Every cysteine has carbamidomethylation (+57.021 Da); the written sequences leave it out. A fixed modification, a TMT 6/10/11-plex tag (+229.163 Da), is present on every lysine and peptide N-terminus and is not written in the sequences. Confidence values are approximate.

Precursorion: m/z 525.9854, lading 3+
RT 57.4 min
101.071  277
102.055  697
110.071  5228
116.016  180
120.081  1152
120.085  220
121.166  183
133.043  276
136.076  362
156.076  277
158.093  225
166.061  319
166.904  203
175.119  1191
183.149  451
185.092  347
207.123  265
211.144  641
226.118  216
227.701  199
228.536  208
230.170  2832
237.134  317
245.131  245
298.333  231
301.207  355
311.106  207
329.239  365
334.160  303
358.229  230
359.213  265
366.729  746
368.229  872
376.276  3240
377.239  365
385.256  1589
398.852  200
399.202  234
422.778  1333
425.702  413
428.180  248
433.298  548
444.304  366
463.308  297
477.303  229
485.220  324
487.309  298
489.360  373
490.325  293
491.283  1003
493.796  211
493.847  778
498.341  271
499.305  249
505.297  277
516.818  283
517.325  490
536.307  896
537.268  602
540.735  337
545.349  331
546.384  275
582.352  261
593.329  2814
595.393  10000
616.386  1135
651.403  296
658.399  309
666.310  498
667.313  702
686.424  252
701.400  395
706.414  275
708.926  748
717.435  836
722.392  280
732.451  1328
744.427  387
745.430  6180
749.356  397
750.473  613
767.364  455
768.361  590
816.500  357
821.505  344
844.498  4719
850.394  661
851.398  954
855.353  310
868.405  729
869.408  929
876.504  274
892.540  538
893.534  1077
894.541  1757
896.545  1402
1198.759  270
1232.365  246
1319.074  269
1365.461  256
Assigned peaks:
* 175.119 = y1
* 385.256 = y3
* 498.341 = y4
* 595.393 = y5
* 732.451 = y6
* 366.729 = y6²⁺
* 444.304 = b2
* 545.349 = b3
* 616.386 = b4
* 745.430 = b5
* 844.498 = b6
* 491.283 = b7²⁺
* 158.093 = y1-NH3
* 368.229 = y3-NH3
* 717.435 = a5
* 816.500 = a6
* 183.149 = int(PI-CO)
* 211.144 = int(PI)
* 237.134 = int(VH)
* 102.055 = imm. E
* 110.071 = imm. H
* 230.170 = cleaved tag
Best hit: TITAEVHPIPLR [very strong, 99%]
Elemental formula: C69[13C]4H123N18[15N]O19 | Precursor error: -0.2 ppm | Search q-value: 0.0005 | Source protein: PDZ domain-containing protein (USH1C, A0ABI7XVH8) | Protein positions: 389-400 | Neutral mass: 1574.934 Da

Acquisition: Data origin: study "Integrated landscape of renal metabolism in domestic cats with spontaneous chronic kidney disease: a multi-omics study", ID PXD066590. The biological source of the sample is Felis catus. Recorded for this sample: material: kidney medulla. Digestion was done with trypsin. The experiment used Orbitrap Fusion Lumos as its mass spectrometer.